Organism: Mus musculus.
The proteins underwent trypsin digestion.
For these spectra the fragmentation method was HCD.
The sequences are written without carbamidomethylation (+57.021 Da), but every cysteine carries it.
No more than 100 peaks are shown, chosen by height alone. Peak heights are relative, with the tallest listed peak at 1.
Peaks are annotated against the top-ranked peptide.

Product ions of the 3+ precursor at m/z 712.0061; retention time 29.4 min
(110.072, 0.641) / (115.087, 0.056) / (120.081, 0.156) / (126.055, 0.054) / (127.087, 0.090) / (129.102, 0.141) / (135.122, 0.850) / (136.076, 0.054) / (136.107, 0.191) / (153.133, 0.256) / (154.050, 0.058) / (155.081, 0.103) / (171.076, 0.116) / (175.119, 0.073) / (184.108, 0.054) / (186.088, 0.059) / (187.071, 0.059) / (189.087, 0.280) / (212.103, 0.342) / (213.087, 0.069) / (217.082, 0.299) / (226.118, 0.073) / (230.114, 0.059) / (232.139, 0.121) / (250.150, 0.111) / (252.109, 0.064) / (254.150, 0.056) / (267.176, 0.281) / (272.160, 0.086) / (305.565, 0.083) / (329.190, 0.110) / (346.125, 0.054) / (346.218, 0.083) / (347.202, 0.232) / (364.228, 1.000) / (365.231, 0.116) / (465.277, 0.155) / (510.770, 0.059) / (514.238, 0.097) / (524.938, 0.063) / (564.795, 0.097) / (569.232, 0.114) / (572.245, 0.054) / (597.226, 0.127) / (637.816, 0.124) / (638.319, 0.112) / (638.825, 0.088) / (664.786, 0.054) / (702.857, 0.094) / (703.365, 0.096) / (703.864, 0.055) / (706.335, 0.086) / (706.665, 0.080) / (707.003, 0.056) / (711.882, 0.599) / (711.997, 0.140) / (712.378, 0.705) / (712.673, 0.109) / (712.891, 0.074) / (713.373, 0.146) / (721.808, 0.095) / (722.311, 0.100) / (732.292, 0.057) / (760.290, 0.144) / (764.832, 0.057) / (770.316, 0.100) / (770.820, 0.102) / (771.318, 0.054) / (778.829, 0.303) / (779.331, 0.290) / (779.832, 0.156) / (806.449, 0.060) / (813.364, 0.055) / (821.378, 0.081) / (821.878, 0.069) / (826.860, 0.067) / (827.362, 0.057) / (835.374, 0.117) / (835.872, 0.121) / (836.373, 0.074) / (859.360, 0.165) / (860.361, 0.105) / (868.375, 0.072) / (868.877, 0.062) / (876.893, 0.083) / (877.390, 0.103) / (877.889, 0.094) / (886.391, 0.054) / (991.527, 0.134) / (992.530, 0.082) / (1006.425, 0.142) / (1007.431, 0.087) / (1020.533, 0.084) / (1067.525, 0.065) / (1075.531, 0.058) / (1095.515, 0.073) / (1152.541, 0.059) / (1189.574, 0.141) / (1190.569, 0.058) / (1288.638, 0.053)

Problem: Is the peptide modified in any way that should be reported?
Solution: Yes, this peptide carries a heavy SILAC label on K18.

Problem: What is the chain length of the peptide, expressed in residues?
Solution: A total of 18 residues.

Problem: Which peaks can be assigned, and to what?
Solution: 153.13 (y_1 +K(+6.02)), 267.18 (y_2 +N), 364.23 (y_3 +P), 465.28 (y_4 +T), 806.45 (y_7 +NNL), 991.53 (y_9 +GQ), 564.80 (y_10++ +H), 217.08 (b_2 +SE), 346.13 (b_3 +E), 597.23 (b_5 +NH), 760.29 (b_6 +Y), 859.36 (b_7 +V), 1006.43 (b_8 +F), 572.25 (b_9++ +H), 664.79 (b_11++ +GQ), 721.81 (b_12++ +N), 778.83 (b_13++ +N), 835.37 (b_14++ +L), 135.12 (y_1-H2O), 136.11 (y_1-NH3), 250.15 (y_2-NH3), 346.22 (y_3-H2O), 347.20 (y_3-NH3), 770.32 (b_13-NH3++), 826.86 (b_14-NH3++), 876.89 (b_15-H2O++), 877.39 (b_15-NH3++), 189.09 (a_2), 569.23 (a_5), 732.29 (a_6), 706.34 (precursor-NH3+++), 184.11 (int PN-CO), 186.09 (int GQ), 212.10 (int PN), 252.11 (int NH), 514.24 (int NHYV), 110.07 (H immonium), 120.08 (F immonium), 136.08 (Y immonium), 365.23 (y_3 isotope), 706.67 (precursor-NH3+++ isotope), 707.00 (precursor-NH3+++ 2nd isotope), 722.31 (b_12++ isotope), 770.82 (b_13-NH3++ isotope), 771.32 (b_13-NH3++ 2nd isotope), 779.33 (b_13++ isotope), 779.83 (b_13++ 2nd isotope), 827.36 (b_14-NH3++ isotope), 835.87 (b_14++ isotope), 836.37 (b_14++ 2nd isotope), 860.36 (b_7 isotope), 877.89 (b_15-NH3++ isotope), 992.53 (y_9 isotope), 1007.43 (b_8 isotope)

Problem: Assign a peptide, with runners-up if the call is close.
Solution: SEENHYVFHGQNNLTPNK(+6.02), 0.99

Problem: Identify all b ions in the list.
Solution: b2, b3, b5, b6, b7, b8, b9, b11, b12, b13 and b14.

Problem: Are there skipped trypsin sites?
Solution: No missed sites.

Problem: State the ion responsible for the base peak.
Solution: Peak at m/z 364.228, assigned y_3: the last 3 residues (PNK), charge 1+.